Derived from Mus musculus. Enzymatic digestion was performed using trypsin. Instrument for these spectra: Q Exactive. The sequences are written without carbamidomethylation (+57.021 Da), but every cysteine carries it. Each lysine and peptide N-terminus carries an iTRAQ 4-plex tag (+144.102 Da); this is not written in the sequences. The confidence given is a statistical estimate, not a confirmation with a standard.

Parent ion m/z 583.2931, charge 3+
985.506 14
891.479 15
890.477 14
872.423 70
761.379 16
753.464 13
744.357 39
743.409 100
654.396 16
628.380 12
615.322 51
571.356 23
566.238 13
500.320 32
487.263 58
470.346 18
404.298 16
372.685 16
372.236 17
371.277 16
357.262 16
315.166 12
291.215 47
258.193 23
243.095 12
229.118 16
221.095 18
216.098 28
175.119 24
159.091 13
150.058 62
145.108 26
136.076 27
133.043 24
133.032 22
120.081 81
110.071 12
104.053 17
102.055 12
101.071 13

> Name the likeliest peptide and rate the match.
NLDQEQLSQVLDAM (98%)

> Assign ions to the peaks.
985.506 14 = b_7
891.479 15 = ?
890.477 14 = ?
872.423 70 = b_6
761.379 16 = ?
753.464 13 = ?
744.357 39 = b_5
743.409 100 = ?
654.396 16 = ?
628.380 12 = ?
615.322 51 = b_4
571.356 23 = ?
566.238 13 = ?
500.320 32 = ?
487.263 58 = b_3
470.346 18 = ?
404.298 16 = ?
372.685 16 = ?
372.236 17 = b_2
371.277 16 = ?
357.262 16 = ?
315.166 12 = internal SQV
291.215 47 = ?
258.193 23 = ?
243.095 12 = ?
229.118 16 = ?
221.095 18 = y_2
216.098 28 = ?
175.119 24 = ?
159.091 13 = ?
150.058 62 = y_1
145.108 26 = whole tag
136.076 27 = ?
133.043 24 = ?
133.032 22 = ?
120.081 81 = ?
110.071 12 = ?
104.053 17 = imm(M)
102.055 12 = imm(E)
101.071 13 = imm(Q)

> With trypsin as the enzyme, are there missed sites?
Zero.

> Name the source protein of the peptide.
cAMP-dependent protein kinase type II-alpha regulatory subunit (Prkar2a, P12367), residues 139 to 152.

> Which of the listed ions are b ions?
b2, b3, b4, b5, b6 and b7.